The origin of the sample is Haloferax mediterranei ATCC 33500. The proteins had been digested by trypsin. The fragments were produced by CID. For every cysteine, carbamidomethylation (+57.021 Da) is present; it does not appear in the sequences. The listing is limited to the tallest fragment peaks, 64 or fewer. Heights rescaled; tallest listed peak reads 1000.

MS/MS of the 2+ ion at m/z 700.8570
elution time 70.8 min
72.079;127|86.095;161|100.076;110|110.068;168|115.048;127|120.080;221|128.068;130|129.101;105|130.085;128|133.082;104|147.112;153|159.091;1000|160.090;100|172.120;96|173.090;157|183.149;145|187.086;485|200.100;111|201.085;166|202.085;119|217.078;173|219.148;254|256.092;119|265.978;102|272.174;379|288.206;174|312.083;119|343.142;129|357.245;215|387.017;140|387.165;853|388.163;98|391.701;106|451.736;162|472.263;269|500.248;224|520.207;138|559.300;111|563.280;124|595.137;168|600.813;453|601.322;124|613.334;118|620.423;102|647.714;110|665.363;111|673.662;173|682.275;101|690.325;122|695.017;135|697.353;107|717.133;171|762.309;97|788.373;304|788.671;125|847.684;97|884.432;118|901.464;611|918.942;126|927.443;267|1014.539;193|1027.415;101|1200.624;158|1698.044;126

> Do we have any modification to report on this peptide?
No reportable modification.

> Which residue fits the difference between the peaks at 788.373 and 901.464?
gap=113.091; residue=leucine or isoleucine (L/I); residue mass=113.084

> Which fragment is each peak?
mz,ion
147.112,y1 +K
357.245,y3 +PI
559.300,y5 +SD
788.373,y7 +DN
901.464,y8 +L
1014.539,y9 +I
1200.624,y10 +W
600.813,y10 2+
201.085,b2 +AE
387.165,b3 +W
500.248,b4 +I
613.334,b5 +L
129.101,y1-H2O
130.085,y1-NH3
884.432,y8-NH3
1027.415,b9-NH3
173.090,a2
86.095,immonium L/I
159.091,immonium W

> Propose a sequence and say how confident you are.
AEWILDNSDPIK
Probability correct: 0.99

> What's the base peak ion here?
The ion immonium W accounts for m/z 159.091: the immonium ion of tryptophan.

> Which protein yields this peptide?
Glycerol kinase (glpK, I3R4Z8), residues 142 to 153.

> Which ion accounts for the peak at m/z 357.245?
Peak at m/z 357.245, assigned y3: the last 3 residues (PIK), charge 1+.